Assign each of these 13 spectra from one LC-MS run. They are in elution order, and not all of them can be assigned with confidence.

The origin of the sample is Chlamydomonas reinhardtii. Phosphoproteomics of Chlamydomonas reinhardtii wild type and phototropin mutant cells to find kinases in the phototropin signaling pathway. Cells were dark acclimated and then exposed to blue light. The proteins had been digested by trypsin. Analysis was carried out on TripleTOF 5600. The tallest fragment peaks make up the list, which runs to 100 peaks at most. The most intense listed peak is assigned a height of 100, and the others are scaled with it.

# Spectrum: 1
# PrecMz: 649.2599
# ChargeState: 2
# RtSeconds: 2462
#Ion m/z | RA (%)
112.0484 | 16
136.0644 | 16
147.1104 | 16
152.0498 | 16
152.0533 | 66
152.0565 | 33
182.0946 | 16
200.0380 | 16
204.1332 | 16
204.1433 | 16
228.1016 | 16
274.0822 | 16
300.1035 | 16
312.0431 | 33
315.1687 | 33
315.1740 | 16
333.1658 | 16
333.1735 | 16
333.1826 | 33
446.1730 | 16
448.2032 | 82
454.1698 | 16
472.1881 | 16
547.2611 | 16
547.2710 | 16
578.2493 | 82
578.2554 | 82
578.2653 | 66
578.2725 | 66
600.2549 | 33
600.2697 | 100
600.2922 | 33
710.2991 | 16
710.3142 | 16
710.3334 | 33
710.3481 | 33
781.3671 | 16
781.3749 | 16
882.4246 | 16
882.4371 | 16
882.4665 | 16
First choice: TS[+79.9663]M[+15.9949]TAYVDEGK
Certainty: tentative, 55%
Also possible: T[+79.9663]SM[+15.9949]TAYVDEGK, tentative, 45%
Localization is not certain.
Protein: Ysc84 actin-binding domain-containing protein (CHLRE_12g541600v5, A8IYW5)
Fragment assignments, assuming the first:
mz,ion
147.1104,y1
204.1332,y2
315.1687,y3-H2O
333.1735,y3
448.2032,y4
547.2710,y5
600.2697,prec-H3PO4++
710.3334,y6
781.3749,y7
882.4246,y8

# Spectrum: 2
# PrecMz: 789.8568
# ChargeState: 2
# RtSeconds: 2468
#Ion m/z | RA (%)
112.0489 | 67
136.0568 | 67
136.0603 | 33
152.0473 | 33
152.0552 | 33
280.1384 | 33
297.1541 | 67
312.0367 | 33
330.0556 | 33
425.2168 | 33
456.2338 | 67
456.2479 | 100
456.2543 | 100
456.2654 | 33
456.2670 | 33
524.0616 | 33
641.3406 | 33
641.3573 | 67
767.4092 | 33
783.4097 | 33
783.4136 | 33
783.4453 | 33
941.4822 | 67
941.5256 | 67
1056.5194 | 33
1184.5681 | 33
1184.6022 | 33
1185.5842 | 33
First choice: S[+79.9663]LNGADGTAAGQPPSR
Certainty: good, 90%
Precursor error: +9.8 ppm
Bonds covered: 6 of 15
Protein: Protein kinase domain-containing protein (CHLRE_01g001678v5, A0A2K3E4P4)
Fragment assignments:
mz,ion
297.1541,b3-H3PO4
425.2168,b5-H3PO4
456.2543,y4
641.3406,y6
783.4097,y8
941.4822,y10
1056.5194,y11
1184.5681,y13

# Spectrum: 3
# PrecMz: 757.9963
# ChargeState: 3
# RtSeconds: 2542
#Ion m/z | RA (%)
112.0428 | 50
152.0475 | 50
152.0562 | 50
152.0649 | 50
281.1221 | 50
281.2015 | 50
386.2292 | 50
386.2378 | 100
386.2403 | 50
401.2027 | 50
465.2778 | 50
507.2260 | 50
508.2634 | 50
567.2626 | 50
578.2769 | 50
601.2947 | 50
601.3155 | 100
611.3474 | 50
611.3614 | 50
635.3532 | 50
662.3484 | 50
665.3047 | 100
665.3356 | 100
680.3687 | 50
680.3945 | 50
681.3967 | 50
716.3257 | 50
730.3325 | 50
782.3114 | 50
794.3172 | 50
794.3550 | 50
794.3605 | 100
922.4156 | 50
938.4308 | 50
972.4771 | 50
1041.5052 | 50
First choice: KAVSPQS[+79.9663]PPS[+79.9663]PNQESAM[+15.9949]NAR
Certainty: good, 85%
Precursor error: +12.2 ppm
Bonds covered: 9 of 19
Protein: Uncharacterized protein (CHLRE_10g447950v5, A8HZF9)
Fragment assignments:
mz,ion
281.1221,y5-NH3++
281.2015,b3-H2O
386.2403,b4
465.2778,b5-H2O
507.2260,y4
567.2626,y10++
578.2769,y5
611.3474,b6
665.3047,y6
680.3687,b7-H3PO4
782.3114,y14-H3PO4++
794.3550,y7
922.4156,y8
972.4771,b9

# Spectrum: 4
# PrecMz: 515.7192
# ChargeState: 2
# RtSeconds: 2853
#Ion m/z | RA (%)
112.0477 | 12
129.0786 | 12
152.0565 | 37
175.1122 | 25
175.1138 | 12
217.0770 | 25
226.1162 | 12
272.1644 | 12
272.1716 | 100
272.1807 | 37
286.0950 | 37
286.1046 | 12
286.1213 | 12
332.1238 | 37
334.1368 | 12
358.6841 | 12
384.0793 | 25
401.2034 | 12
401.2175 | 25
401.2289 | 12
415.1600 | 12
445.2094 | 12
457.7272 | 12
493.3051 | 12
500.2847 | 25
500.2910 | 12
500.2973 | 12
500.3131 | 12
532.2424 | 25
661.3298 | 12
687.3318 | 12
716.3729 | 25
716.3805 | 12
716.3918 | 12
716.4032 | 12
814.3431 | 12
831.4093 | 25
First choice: TDS[+79.9663]FVEPR
Certainty: firm, 99%
Precursor error: +6.8 ppm
Bonds covered: 5 of 7
Protein: Aurora kinase (CHLRE_12g529550v5, Q9LLJ1)
Fragment assignments:
mz,ion
272.1716,y2
286.1046,b3-H3PO4
358.6841,y6-H3PO4++
384.0793,b3
401.2175,y3
500.2847,y4
532.2424,b5-H3PO4
716.3729,y6-H3PO4
814.3431,y6
831.4093,y7-H3PO4

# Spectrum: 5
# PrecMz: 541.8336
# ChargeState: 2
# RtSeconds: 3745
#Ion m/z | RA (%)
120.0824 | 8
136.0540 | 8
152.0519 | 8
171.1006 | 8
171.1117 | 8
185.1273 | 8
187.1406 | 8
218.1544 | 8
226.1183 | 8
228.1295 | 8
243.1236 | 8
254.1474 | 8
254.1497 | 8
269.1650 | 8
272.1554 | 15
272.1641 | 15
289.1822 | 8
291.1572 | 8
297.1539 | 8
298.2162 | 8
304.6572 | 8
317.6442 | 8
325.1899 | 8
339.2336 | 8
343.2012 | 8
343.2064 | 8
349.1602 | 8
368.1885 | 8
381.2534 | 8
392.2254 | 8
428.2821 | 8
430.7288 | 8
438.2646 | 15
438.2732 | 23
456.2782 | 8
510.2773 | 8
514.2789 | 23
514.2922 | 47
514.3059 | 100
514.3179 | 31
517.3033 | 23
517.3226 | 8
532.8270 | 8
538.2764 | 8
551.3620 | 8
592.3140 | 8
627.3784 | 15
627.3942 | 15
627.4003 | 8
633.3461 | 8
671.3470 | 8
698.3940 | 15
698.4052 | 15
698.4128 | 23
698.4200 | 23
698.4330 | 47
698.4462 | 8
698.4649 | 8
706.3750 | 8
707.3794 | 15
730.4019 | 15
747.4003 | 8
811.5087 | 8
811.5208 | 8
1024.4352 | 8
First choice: LGTLAIPGAAAK
Certainty: firm, 99%
Precursor error: +2.9 ppm
Bonds covered: 6 of 11
Protein: RRM domain-containing protein (CHLRE_04g219950v5, A0A2K3DU90)
Fragment assignments:
mz,ion
171.1117,b2
226.1183,internal PGA
254.1497,b3-H2O
272.1641,b3
289.1822,y3
297.1539,internal PGAA
343.2012,y4-NH3
368.1885,internal PGAAA
428.2821,a5
438.2732,b5-H2O
456.2782,b5
514.2922,y6
532.8270,prec-H2O++
551.3620,b6-H2O
627.3784,y7
698.4200,y8
811.5087,y9

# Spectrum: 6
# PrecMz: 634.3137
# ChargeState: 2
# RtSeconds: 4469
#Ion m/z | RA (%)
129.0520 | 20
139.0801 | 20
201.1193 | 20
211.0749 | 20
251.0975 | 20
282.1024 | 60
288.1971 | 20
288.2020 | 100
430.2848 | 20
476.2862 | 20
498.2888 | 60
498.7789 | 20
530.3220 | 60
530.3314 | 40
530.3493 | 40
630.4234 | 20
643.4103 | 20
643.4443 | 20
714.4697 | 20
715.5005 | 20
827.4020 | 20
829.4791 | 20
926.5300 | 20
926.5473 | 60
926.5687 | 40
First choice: SSS[+79.9663]PDALLELR
Certainty: fair, 75%
Also possible: S[+79.9663]SSPDALLELR, speculative, 10%; SS[+79.9663]SPDALLELR, speculative, 10%
Localization is not certain.
Protein: Uncharacterized protein (CHLRE_06g283500v5, A0A2K3DPT2)
Fragment assignments, assuming the first:
mz,ion
288.2020,y2
498.2888,y9-H3PO4++
530.3314,y4
643.4103,y5
829.4791,y7
926.5300,y8

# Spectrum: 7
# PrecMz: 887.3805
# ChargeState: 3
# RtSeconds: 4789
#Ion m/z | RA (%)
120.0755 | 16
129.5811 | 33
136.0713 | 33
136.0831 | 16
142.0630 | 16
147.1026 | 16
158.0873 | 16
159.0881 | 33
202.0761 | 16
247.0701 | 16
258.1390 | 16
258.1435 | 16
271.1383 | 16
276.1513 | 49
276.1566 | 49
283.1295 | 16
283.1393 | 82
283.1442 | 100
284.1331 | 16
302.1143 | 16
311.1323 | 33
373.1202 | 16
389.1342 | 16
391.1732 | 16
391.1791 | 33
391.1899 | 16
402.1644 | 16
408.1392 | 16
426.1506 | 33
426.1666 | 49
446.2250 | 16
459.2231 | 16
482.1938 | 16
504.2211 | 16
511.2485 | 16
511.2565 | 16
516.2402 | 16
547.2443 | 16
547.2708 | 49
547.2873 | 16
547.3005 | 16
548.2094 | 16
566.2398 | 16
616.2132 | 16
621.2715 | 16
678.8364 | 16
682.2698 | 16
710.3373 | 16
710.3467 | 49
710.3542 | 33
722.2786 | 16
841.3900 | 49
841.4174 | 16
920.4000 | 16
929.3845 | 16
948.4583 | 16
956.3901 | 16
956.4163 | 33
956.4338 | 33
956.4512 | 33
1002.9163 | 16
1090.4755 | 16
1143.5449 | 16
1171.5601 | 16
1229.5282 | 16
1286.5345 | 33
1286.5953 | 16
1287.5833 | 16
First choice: YFDLQDM[+15.9949]ENTTGSWDMYGVDEK
Certainty: good, 90%
Precursor error: +17.5 ppm
Bonds covered: 10 of 21
Protein: Photosystem I reaction center subunit VI, chloroplastic (PSAH, P13352)
Fragment assignments:
mz,ion
258.1435,y2-H2O
276.1566,y2
283.1442,a2
391.1791,y3
426.1666,b3
547.2708,y5
710.3373,y6
841.3900,y7
929.3845,b7
956.3901,y8
1229.5282,y10
1286.5345,y11

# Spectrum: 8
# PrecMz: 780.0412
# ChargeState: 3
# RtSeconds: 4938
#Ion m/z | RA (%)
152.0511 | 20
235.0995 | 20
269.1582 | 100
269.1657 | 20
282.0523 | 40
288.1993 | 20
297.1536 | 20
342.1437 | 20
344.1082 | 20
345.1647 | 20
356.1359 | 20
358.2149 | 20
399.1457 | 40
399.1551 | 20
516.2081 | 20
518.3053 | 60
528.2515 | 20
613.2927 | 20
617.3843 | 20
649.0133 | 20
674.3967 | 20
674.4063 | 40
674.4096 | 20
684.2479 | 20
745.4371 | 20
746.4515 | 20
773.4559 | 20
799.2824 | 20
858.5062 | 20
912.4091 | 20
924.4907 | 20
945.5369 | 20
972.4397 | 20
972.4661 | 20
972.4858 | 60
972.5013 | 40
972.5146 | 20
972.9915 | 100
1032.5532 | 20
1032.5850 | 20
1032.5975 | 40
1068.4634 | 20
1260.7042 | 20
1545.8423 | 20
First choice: GGS[+79.9663]LPGEDGLDDLSSLAGVTGGKR
Certainty: good, 90%
Precursor error: +7.2 ppm
Bonds covered: 11 of 23
Protein: Bardet-Biedl syndrome 9 (CHLRE_04g219700v5, A0A2K3DU50)
Fragment assignments:
mz,ion
282.0523,b3
297.1536,b4-H3PO4
399.1551,internal PGED
518.3053,y5
617.3843,y6
674.3967,y7
745.4371,y8
858.5062,y9
945.5369,y10
972.4858,y20++
972.9915,y20++ isotope
1032.5850,y11
1260.7042,y13
1545.8423,y16

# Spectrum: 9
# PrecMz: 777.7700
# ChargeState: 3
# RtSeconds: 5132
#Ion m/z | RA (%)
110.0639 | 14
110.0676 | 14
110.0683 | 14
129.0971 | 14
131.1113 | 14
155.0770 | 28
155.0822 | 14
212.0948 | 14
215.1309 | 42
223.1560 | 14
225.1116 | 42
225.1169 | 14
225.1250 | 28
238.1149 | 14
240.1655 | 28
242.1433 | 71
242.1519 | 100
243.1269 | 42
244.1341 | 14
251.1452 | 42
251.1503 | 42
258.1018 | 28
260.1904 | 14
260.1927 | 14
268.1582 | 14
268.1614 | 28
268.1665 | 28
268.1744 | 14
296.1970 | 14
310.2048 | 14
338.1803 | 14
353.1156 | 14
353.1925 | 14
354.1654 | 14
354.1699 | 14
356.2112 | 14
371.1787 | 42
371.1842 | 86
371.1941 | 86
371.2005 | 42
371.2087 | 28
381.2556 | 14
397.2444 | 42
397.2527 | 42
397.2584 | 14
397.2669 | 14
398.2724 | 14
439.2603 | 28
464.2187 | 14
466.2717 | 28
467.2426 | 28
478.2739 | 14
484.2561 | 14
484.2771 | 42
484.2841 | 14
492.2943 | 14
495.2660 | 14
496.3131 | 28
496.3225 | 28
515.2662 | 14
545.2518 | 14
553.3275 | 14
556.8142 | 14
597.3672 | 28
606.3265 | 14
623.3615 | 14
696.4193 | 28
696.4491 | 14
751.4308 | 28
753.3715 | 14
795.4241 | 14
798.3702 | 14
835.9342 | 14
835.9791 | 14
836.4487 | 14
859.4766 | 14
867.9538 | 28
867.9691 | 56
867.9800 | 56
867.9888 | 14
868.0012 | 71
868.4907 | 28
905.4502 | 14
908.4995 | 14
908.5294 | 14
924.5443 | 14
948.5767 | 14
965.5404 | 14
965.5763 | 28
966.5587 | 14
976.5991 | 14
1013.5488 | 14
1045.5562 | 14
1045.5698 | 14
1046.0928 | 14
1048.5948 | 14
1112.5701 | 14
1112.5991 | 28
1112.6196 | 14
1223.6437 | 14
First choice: IQELLPGILNQM[+15.9949]GPDSLVHLK
Certainty: firm, 99%
Precursor error: +9.2 ppm
Bonds covered: 12 of 20
Protein: Nascent polypeptide-associated complex subunit beta (CHLRE_03g213537v5, A8JBX6)
Fragment assignments:
mz,ion
110.0683,Imm-H
225.1250,b2-NH3
242.1519,b2
260.1927,y2
268.1665,internal LPG
354.1654,b3-NH3
371.1941,b3
397.2584,y3
466.2717,b4-H2O
467.2426,b4-NH3
484.2771,b4
496.3225,y4
597.3672,b5
696.4491,y6
751.4308,b7
867.9691,y16++
908.5294,y8
965.5404,y9
1045.5698,y19++
1112.5701,y10

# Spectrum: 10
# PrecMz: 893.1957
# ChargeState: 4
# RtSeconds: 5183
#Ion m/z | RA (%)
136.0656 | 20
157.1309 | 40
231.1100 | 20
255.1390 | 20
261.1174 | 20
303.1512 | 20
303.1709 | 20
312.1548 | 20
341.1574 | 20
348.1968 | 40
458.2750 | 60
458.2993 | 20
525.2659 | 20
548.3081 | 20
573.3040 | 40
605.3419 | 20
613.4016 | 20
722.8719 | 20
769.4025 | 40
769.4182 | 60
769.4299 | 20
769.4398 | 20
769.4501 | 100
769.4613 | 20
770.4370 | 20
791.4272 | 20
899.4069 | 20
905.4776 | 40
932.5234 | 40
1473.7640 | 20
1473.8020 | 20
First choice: AIYLSGWQVAADANSASQTYPDQSLYPVDSVPR
Certainty: tentative, 60%
Fragment assignments:
mz,ion
157.1309,a2
312.1548,internal PVD
348.1968,b3
458.2750,y4
548.3081,b5
573.3040,y5
605.3419,b6
769.4182,y7
791.4272,b7

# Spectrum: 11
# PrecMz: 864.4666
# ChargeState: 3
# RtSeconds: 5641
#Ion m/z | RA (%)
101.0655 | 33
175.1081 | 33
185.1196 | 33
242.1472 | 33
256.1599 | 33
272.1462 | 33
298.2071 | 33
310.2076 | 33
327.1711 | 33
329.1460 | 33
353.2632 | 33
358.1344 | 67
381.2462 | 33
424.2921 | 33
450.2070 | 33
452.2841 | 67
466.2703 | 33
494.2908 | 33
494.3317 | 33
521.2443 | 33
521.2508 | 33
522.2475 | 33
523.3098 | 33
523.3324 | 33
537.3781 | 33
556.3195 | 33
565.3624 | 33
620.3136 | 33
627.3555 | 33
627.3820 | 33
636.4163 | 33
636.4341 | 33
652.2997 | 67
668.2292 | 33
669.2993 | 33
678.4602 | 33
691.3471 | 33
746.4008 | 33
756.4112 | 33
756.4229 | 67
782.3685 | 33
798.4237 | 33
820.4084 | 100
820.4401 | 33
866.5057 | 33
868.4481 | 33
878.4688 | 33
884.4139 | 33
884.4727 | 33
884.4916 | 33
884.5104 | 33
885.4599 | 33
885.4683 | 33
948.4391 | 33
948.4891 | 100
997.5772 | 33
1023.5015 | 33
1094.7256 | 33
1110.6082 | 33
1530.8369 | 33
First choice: ALLPVLAAPSPSGDQLLQEAVAM[+15.9949]AGR
Certainty: good, 90%
Precursor error: -0.3 ppm
Bonds covered: 10 of 25
Protein: Pyruvate kinase (CHLRE_06g280950v5, A0A2K3DPM5)
Fragment assignments:
mz,ion
298.2071,b3
450.2070,y4
494.3317,b5
521.2508,y5
620.3136,y6
627.3555,y7-CH4SO
678.4602,b7
691.3471,y7
820.4084,y8
948.4391,y9
1530.8369,b16

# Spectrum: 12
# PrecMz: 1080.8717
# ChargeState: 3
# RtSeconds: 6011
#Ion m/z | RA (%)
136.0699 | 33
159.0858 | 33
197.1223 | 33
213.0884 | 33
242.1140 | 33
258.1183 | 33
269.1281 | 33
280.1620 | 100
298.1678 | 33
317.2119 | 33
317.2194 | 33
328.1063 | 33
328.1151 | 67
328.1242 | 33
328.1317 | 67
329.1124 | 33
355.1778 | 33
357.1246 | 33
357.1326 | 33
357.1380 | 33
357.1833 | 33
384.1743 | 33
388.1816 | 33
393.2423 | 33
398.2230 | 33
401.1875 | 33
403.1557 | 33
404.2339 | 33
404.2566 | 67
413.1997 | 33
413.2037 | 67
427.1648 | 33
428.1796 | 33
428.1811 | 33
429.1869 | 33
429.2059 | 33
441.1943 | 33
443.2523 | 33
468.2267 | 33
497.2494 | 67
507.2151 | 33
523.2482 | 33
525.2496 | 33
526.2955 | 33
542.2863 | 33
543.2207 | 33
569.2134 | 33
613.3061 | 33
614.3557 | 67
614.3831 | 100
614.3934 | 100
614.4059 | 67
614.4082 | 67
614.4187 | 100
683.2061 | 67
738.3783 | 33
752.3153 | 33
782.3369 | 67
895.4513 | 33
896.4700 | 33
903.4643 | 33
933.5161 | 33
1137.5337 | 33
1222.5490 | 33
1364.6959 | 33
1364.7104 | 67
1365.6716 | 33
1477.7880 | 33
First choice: AGNWLPGSDAPAWLPDDLPGNYGFDPLSLGK
Certainty: good, 90%
Precursor error: +11.4 ppm
Bonds covered: 8 of 30
Fragment assignments:
mz,ion
317.2194,y3
404.2566,y4
429.1869,b4
525.2496,b5-NH3
614.3831,y6
933.5161,y9
1137.5337,b12
1364.6959,y13
1477.7880,y14

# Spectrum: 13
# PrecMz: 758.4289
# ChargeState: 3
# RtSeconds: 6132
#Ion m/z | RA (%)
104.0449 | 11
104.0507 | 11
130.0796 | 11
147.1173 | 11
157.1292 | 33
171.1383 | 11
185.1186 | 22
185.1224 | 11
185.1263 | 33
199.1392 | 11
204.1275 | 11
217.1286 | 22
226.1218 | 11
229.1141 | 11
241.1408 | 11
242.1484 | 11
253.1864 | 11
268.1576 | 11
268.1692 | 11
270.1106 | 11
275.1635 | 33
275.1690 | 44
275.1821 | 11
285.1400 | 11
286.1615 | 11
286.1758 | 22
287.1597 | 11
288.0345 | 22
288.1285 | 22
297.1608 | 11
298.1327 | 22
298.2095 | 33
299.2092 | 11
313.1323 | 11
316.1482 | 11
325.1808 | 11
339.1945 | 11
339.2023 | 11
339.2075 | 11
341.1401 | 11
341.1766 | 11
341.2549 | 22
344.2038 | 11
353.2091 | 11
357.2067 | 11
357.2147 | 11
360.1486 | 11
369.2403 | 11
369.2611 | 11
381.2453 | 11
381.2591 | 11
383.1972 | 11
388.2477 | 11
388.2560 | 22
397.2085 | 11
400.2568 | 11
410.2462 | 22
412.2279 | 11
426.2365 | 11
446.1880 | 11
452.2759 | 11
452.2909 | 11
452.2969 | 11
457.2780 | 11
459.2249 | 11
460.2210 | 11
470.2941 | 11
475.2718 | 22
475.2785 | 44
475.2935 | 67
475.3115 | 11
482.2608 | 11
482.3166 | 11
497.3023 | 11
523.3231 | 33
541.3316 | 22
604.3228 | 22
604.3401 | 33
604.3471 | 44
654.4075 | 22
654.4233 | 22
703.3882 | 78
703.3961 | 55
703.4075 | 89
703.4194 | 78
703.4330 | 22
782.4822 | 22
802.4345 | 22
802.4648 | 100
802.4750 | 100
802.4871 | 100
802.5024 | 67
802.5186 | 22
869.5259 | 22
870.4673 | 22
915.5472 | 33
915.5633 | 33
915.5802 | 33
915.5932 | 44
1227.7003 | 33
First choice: LALATALQSATADMIVVESLAGK
Certainty: firm, 99%
Precursor error: +13.2 ppm
Bonds covered: 14 of 22
Protein: Large ribosomal subunit protein uL4c (CHLRE_11g479500v5, Q84U22)
Fragment assignments:
mz,ion
104.0507,Imm-M
185.1263,b2
242.1484,internal LAG
275.1690,y3
286.1758,internal LAT
298.2095,b3
316.1482,internal VES
357.2147,internal ALAT
388.2560,y4
452.2909,b5-H2O
457.2780,y5-H2O
459.2249,internal DMIV
470.2941,b5
475.2935,y5
523.3231,b6-H2O
541.3316,b6
604.3228,y6
654.4233,b7
703.3961,y7
782.4822,b8
802.4648,y8
869.5259,b9
915.5472,y9